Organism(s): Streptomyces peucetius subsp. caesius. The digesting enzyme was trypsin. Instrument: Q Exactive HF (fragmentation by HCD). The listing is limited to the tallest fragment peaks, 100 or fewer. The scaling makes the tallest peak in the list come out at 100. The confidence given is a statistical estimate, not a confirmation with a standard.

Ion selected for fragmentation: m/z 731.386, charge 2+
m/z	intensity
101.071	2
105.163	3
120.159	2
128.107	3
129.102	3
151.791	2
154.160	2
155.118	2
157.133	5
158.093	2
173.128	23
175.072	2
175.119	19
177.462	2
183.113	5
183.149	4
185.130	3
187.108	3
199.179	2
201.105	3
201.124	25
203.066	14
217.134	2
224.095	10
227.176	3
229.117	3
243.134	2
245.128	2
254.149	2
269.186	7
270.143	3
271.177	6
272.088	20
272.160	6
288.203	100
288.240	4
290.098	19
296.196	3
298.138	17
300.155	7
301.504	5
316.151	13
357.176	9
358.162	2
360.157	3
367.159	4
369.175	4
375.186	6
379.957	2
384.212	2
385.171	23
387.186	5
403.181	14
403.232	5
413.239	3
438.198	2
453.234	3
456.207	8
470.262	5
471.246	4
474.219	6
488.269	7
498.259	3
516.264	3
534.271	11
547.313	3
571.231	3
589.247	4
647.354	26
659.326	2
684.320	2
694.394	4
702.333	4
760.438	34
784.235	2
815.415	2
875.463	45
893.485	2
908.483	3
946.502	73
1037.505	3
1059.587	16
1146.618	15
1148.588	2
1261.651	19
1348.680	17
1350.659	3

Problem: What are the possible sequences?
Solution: ISDSLADIIMDLR
Match confidence: 99%

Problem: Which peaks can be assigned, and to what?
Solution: y1 175.12 | y2 288.20 | y3 403.23 | y4 534.27 | y5 647.35 | y6 760.44 | y7 875.46 | y8 946.50 | y9 1059.59 | y10 1146.62 | y11 1261.65 | y12 1348.68 | b2 201.12 | b3 316.15 | b4 403.18 | b5 516.26 | b7 702.33 | b8 815.42 | y1-NH3 158.09 | y2-NH3 271.18 | b2-H2O 183.11 | b3-H2O 298.14 | b4-H2O 385.17 | b5-H2O 498.26 | b7-H2O 684.32 | a2 173.13 | a4 375.19 | a5 488.27 | LA-CO internal 157.13 | SD-CO internal 175.07 | LA internal 185.13 | II-CO internal 199.18 | SD internal 203.07 | II internal 227.18 | DI internal 229.12 | SLA-H2O internal 254.15 | SDS-H2O internal 272.09 | SLA internal 272.16 | SDS internal 290.10 | LAD internal 300.16 | IMD internal 360.16 | DSLA internal 387.19 | LADI internal 413.24

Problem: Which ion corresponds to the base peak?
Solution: For m/z 288.203, the assignment is y2: the last 2 residues (LR), charge 1+.